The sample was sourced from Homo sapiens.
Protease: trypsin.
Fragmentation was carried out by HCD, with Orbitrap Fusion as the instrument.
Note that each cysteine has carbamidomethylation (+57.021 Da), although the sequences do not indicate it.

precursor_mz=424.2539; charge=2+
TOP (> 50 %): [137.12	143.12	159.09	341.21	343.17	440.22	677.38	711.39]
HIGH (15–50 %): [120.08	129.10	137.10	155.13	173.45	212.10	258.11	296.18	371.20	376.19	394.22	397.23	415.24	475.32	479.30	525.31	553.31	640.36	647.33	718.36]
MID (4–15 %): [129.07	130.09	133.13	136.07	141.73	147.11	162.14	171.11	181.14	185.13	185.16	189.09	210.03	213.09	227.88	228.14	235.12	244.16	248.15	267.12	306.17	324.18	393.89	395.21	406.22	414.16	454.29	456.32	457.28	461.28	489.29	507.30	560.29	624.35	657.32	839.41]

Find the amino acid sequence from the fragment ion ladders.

Given a precursor m/z of 424.2539 and a charge of 2+, the neutral mass equals 846.493 Da.

With water plus a proton (19.018) as the starting point, the y ladder from the C-terminus reads:
y1 155.13: +136.11 = K(+8.01)
y2 341.21: +186.08 = W
y3 454.29: +113.08 = L/I
y? 640.36: +186.07 = a gap that could be W, or A + D, or E + G
y? 711.39: +71.03 = A
Mass difference, last y ion to MH+: 136.11 = K(+8.01)

b ladder from the N-terminus, baseline proton = 1.007:
b? 394.22: +393.21 = an unresolved gap
b? 507.30: +113.08 = L/I
Step from the final b ion to the whole peptide (MH+ - H2O): 322.19 = an unresolved gap

That gives K[+8.0142]A{186.07}LWK[+8.0142]; these steps do not settle the rest. Mass does not tell L from I, so L stands for either.

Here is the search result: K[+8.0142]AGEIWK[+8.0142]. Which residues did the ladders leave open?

186.07: GE, 186.064 by calculation
Peptide mass: 846.493 Da (calculated).

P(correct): 99%
Annotated peaks: 137.12 [y1-H2O], 711.39 [y6], 341.21 [y2], 159.09 [imm W], 155.13 [y1], 640.36 [y5], 394.22 [b4], 415.24 [precursor-H2O(2+)], 258.11 [AGE internal], 371.20 [AGEI internal], 479.30 [a5], 324.18 [y2-NH3], 454.29 [y3], 489.29 [b5-H2O], 507.30 [b5], 248.15 [b3-NH3]